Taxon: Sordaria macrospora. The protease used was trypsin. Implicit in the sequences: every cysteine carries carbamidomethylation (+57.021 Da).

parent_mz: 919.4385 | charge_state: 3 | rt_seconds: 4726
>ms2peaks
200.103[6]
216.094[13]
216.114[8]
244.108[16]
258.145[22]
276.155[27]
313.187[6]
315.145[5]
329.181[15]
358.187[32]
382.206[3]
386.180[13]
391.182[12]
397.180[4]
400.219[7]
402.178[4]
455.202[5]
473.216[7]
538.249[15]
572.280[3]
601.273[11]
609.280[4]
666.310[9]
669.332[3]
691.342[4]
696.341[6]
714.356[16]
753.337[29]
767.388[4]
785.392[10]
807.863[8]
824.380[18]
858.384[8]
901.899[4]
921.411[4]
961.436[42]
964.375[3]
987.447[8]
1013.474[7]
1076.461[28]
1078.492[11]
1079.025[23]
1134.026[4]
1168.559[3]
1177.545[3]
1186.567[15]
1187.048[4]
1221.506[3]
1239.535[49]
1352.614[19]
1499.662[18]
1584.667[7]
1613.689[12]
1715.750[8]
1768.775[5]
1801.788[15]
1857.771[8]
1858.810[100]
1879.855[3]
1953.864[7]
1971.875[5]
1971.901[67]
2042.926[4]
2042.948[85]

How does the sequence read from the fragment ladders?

Precursor record: m/z 919.4385 | charge 3+ | neutral mass 2755.294 Da.

y ladder from the C-terminus, baseline water + proton = 19.018:
y2 276.155: +257.137 = a gap that fits E + K, or R + T (order open)
y3 391.182: +115.027 = D
y4 538.249: +147.067 = F
y5 609.280: +71.031 = A
y6 666.310: +57.030 = G
y7 753.337: +87.027 = S
y8 824.380: +71.043 = A
y9 961.436: +137.056 = H
y10 1076.461: +115.025 = D
y11 1239.535: +163.074 = Y
y12 1352.614: +113.079 = L/I
y 1801.788: +449.174 = an unassigned stretch
y 1858.810: +57.022 = G
y 1971.901: +113.091 = L/I
y 2042.948: +71.047 = A
Delta (MH+ - last y): 713.35 = an unassigned stretch

The b series is read from the N-terminus and starts from a proton (1.007):
b 200.103: +199.096 = a gap that fits A + Q (order open)
b 386.180: +186.077 = W
b 473.216: +87.036 = S
b 601.273: +128.057 = Q
b 714.356: +113.083 = L/I
b 785.392: +71.036 = A

Together the steps give <199.096>WSQLALG<449.174>LYDHASGAFD<257.137>, with each open stretch written as its mass. Mass does not tell L from I, so L stands for either.

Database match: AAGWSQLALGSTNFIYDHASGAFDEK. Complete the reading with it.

The gap of 199.096 is AAG, calculated 199.096.
The gap of 449.174 is STNF, calculated 449.191.
The gap of 257.137 is EK, calculated 257.138.
Whole peptide: calculated 2755.288 Da, measured 2755.294.

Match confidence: 99%
Peak annotations: {"1858.810": "y17", "2042.948": "y19", "1971.901": "y18", "1239.535": "y11", "961.436": "y9", "358.187": "a4", "753.337": "y7", "1076.461": "y10", "276.155": "y2", "258.145": "y2-H2O", "1352.614": "y12", "1499.662": "y13", "824.380": "y8", "244.108": "int(GW)", "714.356": "b7", "1801.788": "y16", "538.249": "y4", "329.181": "int(SQL)", "386.180": "b4", "391.182": "y3", "601.273": "b6", "785.392": "b8", "666.310": "y6", "216.114": "int(GW-CO)", "473.216": "b5", "400.219": "int(SQLA)", "1013.474": "y19-NH3 2+", "1953.864": "y18-H2O", "313.187": "int(QLA)", "200.103": "b3", "696.341": "b7-H2O", "315.145": "int(AGW)", "455.202": "b5-H2O", "767.388": "b8-H2O", "609.280": "y5", "921.411": "y17-NH3 2+", "1134.026": "y21-NH3 2+", "402.178": "int(WSQ)", "1177.545": "y22-NH3 2+", "1221.506": "y11-H2O"}